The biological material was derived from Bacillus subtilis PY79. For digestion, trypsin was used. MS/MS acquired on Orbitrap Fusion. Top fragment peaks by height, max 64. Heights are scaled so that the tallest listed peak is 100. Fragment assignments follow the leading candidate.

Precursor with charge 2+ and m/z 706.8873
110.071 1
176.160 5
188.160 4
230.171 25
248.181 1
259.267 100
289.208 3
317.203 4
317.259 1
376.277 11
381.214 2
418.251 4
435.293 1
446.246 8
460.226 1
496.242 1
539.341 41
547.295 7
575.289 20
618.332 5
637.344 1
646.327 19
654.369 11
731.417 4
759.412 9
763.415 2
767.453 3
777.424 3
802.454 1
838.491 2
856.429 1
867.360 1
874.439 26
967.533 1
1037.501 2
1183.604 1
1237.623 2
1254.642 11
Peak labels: 230.171 -> whole tag, 289.208 -> a1+, 317.203 -> b1+, 376.277 -> y1+, 418.251 -> a2+, 446.246 -> b2+, 539.341 -> y2+, 547.295 -> a3+, 575.289 -> b3+, 618.332 -> a4+, 637.344 -> y3-NH3+, 646.327 -> b4+, 654.369 -> y3+, 731.417 -> a5+, 759.412 -> b5+, 767.453 -> y4+, 838.491 -> y5+, 856.429 -> b6-H2O+, 874.439 -> b6+, 967.533 -> y6+, 1037.501 -> b7+
Best hit: (tmt)-SEEALN(deam)YK(tmt)
Confidence: firm, 99%
Modifications: a TMT 6/10/11-plex tag on the N-terminus, deamidation on N6 and a TMT 6/10/11-plex tag on K8
Chemical formula: C57[13C]8H103N11[15N]2O21
Calculated monoisotopic mass: 1411.7601 Da
Intensity explained: 60%
Bonds covered: 7 of 7
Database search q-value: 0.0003
Organism: Bacillus subtilis
Measured neutral mass: 1411.760 Da
Order not shown by the fragments: none